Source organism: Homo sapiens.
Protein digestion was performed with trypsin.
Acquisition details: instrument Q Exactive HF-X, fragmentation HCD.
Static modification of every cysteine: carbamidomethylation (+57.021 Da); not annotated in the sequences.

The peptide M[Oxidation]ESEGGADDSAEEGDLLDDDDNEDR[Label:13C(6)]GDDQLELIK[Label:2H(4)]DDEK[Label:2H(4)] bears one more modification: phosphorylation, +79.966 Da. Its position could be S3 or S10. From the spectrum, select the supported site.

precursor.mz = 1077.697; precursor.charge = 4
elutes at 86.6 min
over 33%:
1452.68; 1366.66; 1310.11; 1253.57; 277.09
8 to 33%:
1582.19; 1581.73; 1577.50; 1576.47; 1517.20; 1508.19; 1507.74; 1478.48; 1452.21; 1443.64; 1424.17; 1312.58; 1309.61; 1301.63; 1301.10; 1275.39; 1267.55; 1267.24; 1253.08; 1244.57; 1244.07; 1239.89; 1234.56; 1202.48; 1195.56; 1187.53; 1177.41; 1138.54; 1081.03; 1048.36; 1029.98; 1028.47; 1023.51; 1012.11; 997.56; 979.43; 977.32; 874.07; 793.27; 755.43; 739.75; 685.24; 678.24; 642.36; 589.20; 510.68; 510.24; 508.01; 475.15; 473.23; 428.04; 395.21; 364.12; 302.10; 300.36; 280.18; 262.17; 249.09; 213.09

It is S10, and not S3, that fits b3 at 364.12, b7 at 678.24 and b8 at 793.27. Site = S10; peptide = M[Oxidation]ESEGGADDS[Phospho]AEEGDLLDDDDNEDR[Label:13C(6)]GDDQLELIK[Label:2H(4)]DDEK[Label:2H(4)].

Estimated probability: 0.98
Peak assignments: 280.18 y2, 395.21 y3, 510.24 y4, 642.36 y5, 755.43 y6, 997.56 y8, 1023.51 y17^2, 1081.03 y18^2, 1138.54 y19^2, 1253.57 y21^2, 1310.11 y22^2, 1366.66 y23^2, 1424.17 y24^2, 1452.68 y25^2, 1517.20 y26^2, 1581.73 y27^2, 277.09 b2, 364.12 b3, 678.24 b7, 793.27 b8, 1275.39 b12, 1576.47 b15, 262.17 y2-H2O, 1187.53 y20-NH3^2, 1244.57 y21-H2O^2, 1301.10 y22-H2O^2, 1508.19 y26-H2O^2, 213.09 b2-CH4SO, 475.15 b4-H2O, 589.20 b6-H2O, 977.32 b10-H3PO4, 1048.36 b11-H3PO4, 1177.41 b12-H3PO4, 1478.48 b15-H3PO4, 249.09 a2, 302.10 internal ADD